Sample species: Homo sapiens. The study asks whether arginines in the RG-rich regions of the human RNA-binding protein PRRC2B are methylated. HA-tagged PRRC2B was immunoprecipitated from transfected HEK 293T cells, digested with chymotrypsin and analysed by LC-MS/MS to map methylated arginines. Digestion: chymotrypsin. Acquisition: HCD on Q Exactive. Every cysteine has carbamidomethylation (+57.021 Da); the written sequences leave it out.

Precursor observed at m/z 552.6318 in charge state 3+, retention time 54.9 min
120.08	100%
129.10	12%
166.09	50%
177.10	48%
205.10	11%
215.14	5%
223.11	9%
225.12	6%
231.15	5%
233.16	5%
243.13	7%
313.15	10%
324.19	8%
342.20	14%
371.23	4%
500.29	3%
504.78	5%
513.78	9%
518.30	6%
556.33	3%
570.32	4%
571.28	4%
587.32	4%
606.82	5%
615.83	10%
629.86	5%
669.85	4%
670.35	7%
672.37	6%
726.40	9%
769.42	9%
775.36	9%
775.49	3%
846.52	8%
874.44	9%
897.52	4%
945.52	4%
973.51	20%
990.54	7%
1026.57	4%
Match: GFIERGDVVKEIFF
Match confidence: 99%
Not ruled out: -
PTMs: none; Formula: C79H118N18O21; Theoretical neutral mass: 1654.8719 Da; Precursor mass error: +1.0 ppm; Intensity explained: 71%; From protein: Cold shock domain-containing protein E1 (CSDE1, O75534); Protein positions: 198-211; Observed mass: 1654.874 Da; Residues whose order the peaks leave open: G1-F2, E4-D7, K10-E11
What each peak is: 120.08 F immonium | 166.09 y1 | 177.10 a2 | 973.51 b9 | 205.10 b2 | 313.15 y2 | 615.83 b11^2 | 726.40 y12^2 | 874.44 b8 | 775.36 b7 | 243.13 int IE | 225.12 int IE-H2O | 518.30 int KEIF | 672.37 b12^2 | 606.82 b11-H2O^2 | 215.14 int IE-CO | 945.52 a9 | 669.85 y11^2 | 371.23 int KEI